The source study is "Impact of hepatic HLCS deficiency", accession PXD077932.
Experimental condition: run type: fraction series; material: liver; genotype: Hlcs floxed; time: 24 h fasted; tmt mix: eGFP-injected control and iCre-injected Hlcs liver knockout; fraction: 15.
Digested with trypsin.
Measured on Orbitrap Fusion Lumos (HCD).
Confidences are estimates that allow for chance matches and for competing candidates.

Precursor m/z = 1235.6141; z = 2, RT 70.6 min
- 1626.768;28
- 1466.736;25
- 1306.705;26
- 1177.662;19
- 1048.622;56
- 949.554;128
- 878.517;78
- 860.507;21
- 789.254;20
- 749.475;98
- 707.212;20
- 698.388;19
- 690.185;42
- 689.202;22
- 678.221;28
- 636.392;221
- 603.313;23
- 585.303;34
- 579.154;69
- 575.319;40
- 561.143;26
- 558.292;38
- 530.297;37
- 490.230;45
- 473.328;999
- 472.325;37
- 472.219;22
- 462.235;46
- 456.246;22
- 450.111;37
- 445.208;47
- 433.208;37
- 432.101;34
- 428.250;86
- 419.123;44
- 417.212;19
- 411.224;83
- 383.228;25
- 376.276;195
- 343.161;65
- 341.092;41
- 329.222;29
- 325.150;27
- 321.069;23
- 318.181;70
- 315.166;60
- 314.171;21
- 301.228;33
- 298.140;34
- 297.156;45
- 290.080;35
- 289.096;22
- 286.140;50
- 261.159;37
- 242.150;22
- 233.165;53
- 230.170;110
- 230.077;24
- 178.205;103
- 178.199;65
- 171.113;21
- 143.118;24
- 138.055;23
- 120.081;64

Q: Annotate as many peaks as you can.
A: y1 +K(tmt) (376.276), y2 +P (473.328), y3 +Y (636.392), y4 +L (749.475), y5 +E (878.517), y6 +A (949.554), y7 +V (1048.622), y8 +E (1177.662), y9 +E (1306.705), y10 +C(cam) (1466.736), y11 +C(cam) (1626.768), b2 +LG (171.113), b3 +D (286.140), b4 +G (343.161), b5 +L (456.246), b6 +F (603.313), y5-18 (860.507), b4-18 (325.150), b6-18 (585.303), b7-18 (698.388), a2 (143.118), a4 (315.166), a5 (428.250), a6 (575.319), internal GDG (230.077), internal LF-28 (233.165), internal LQ (242.150), internal LF (261.159), internal QC(cam) (289.096), internal C(cam)E (290.080), internal AEL (314.171), internal GLF (318.181), internal C(cam)C(cam) (321.069), internal C(cam)EE (419.123), internal C(cam)C(cam)E-18 (432.101), internal DGLF (433.208), internal C(cam)C(cam)E (450.111), internal C(cam)C(cam)EE (579.154), immonium F (120.081), cleaved tag (230.170)

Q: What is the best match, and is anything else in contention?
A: LGDGLFLQC(cam)C(cam)EEVAELYPK(tmt) - confident